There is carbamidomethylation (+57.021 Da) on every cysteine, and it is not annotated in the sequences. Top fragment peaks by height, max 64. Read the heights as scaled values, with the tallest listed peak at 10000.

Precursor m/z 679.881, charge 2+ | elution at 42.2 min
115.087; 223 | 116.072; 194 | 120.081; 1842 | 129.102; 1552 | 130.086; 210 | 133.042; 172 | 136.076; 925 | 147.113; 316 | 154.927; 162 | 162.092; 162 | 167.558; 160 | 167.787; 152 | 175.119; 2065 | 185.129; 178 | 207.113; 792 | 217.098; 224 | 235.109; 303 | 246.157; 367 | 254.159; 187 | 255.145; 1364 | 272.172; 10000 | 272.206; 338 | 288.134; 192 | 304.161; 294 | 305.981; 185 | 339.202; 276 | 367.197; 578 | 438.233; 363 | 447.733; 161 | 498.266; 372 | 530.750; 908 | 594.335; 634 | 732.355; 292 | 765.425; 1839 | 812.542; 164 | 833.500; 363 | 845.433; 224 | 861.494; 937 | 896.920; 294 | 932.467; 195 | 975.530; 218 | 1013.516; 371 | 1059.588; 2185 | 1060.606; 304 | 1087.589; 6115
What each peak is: 272.172 [y2] | 1087.589 [b11] | 1059.588 [a11] | 175.119 [y1] | 765.425 [y7] | 255.145 [y2-NH3] | 861.494 [b9] | 594.335 [b6] | 367.197 [b4] | 498.266 [y4] | 438.233 [b5] | 833.500 [a9] | 339.202 [a4] | 975.530 [y9-NH3] | 254.159 [y2-H2O] | 185.129 [internal AL]
Candidates, best first: {"[Gln->pyro-Glu]-QAALARPAVPEPR": 0.99}
Molecular formula: C60H99N19O17
Theoretical neutral mass: 1357.7466 Da
Backbone bonds with an ion: 6 of 12
From protein: Uncharacterized protein MISP3 (MISP3, Q96FF7)
Location: 76-88
Measured neutral mass: 1357.747 Da
Residues the ladder does not order: Q1-L4, P7-V9, P10-E11

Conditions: Sample from Homo sapiens. The peptides come from proteins digested with trypsin. Instrument used: Q Exactive HF.